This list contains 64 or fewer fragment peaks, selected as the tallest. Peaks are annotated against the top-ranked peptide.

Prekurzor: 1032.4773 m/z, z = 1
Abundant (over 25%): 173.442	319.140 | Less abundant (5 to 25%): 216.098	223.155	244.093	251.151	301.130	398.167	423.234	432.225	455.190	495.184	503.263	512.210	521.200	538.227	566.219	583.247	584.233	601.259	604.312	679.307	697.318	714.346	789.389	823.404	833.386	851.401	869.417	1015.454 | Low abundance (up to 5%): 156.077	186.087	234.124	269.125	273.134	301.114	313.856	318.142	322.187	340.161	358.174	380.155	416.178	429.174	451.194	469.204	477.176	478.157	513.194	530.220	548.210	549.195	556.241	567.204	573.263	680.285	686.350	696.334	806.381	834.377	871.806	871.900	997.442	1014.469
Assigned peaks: 319.14 [y2], 432.23 [y3], 503.26 [y4], 604.31 [y5], 789.39 [y7], 244.09 [b2], 301.11 [b3], 429.17 [b4], 530.22 [b5], 601.26 [b6], 714.35 [b7], 851.40 [b8], 301.13 [y2-H2O], 512.21 [b5-H2O], 513.19 [b5-NH3], 583.25 [b6-H2O], 584.23 [b6-NH3], 696.33 [b7-H2O], 697.32 [b7-NH3], 833.39 [b8-H2O], 834.38 [b8-NH3], 216.10 [a2], 573.26 [a6], 686.35 [a7], 823.40 [a8], 1014.47 [p-H2O], 1015.45 [p-NH3], 186.09 [int(GQ)], 223.16 [int(LH-CO)], 251.15 [int(LH)], 322.19 [int(ALH)], 358.17 [int(GQTA)], 416.18 [int(EGQT)], 423.23 [int(TALH)]
Sequence: NEGQTALHY (99%)
Mods: none | Calculated monoisotopic mass: 1031.4672 Da | Explained intensity: 69% | Species: Homo sapiens | Neutral mass: 1031.470 Da

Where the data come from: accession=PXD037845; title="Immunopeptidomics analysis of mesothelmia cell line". Sample organism: Homo sapiens. No protease was added before measurement. MS instrument: Orbitrap Fusion.